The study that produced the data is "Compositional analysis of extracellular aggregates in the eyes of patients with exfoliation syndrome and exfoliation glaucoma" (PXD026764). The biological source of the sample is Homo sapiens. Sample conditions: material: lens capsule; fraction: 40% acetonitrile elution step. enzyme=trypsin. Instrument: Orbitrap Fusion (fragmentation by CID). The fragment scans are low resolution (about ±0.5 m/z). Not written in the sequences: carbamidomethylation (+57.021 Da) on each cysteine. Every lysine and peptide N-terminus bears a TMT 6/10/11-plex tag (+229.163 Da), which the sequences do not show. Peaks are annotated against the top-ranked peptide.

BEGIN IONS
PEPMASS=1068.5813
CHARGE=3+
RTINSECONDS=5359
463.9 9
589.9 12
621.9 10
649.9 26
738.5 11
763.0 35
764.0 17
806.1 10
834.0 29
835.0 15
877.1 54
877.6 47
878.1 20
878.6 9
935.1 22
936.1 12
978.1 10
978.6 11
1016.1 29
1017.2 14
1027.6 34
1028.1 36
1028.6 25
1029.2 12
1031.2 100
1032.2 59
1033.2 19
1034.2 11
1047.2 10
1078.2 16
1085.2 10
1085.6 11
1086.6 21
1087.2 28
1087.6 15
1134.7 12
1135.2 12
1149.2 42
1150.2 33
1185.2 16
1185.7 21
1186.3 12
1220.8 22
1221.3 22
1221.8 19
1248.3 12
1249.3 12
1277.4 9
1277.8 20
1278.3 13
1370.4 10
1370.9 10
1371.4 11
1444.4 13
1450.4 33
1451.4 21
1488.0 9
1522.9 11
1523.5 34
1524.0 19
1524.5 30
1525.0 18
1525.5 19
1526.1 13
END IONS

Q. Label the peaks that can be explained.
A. b2 = 463.9, a3 = 621.9, b3 = 649.9, b4 = 763.0, b4 iso1 = 764.0, y5 = 806.1, b5 = 834.0, b5 iso1 = 835.0, y11²⁺ = 877.1, b6 = 935.1, b6 iso1 = 936.1, y13²⁺ = 978.6, b7-H2O = 1016.1, b7-H2O iso1 = 1017.2, y14²⁺ = 1028.1, y7 = 1031.2, y7 iso1 = 1032.2, y15²⁺ = 1085.6, b15²⁺ = 1087.2, y16²⁺ = 1134.7, b8 = 1149.2, b8 iso1 = 1150.2, y17²⁺ = 1185.7, y18²⁺ = 1221.3, b9 = 1248.3, b9 iso1 = 1249.3, y19²⁺ = 1277.8, y20²⁺ = 1370.9, y8-NH3 = 1371.4, y21²⁺ = 1444.4, b11 = 1450.4, b11 iso1 = 1451.4

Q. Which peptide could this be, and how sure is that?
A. SFWLATVDVSDMFSKPQSETLK (99%)

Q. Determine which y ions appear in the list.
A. y5, y7, y11, y13, y14, y15, y16, y17, y18, y19, y20 and y21.

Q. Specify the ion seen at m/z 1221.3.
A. Peak m/z 1221.3 -> y18²⁺: the last 18 residues (ATVDVSDMFSKPQSETLK), charge 2+.

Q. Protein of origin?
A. Collagen alpha-5(IV) chain (COL4A5, P29400), residues 1646 to 1667.

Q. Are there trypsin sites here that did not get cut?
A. Missed cleavages: none.